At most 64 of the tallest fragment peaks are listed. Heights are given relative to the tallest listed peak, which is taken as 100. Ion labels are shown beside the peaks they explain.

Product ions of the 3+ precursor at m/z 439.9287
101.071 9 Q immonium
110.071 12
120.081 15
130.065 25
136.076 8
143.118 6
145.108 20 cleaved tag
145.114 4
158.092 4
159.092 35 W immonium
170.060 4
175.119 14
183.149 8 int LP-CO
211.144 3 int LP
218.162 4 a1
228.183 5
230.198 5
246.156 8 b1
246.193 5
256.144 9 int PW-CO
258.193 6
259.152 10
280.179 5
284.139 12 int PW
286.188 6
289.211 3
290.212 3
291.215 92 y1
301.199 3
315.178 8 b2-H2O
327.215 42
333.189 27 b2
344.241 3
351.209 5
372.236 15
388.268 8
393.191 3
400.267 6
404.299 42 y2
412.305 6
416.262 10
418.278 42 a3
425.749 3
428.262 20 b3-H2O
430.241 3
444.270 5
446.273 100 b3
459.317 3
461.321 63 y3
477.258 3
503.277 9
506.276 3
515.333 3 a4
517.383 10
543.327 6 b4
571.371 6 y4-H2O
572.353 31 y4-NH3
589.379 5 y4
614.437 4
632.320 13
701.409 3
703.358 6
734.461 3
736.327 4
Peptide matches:
* (itraq4)-TSLPWQGLK(itraq4), probability 0.99
Precursor mass error: -4.0 ppm
Matched intensity: 64%
Protein match: Casein kinase I isoform alpha (Csnk1a1, Q8BK63)
Protein positions: 217-225
Protein's organism: Mus musculus

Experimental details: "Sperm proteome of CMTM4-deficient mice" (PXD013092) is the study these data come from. Organism of origin: Mus musculus. Sample details: material: sperm; itraq mix: Cmtm4 knockout and wild type. Proteolysis: trypsin. Acquired on Q Exactive.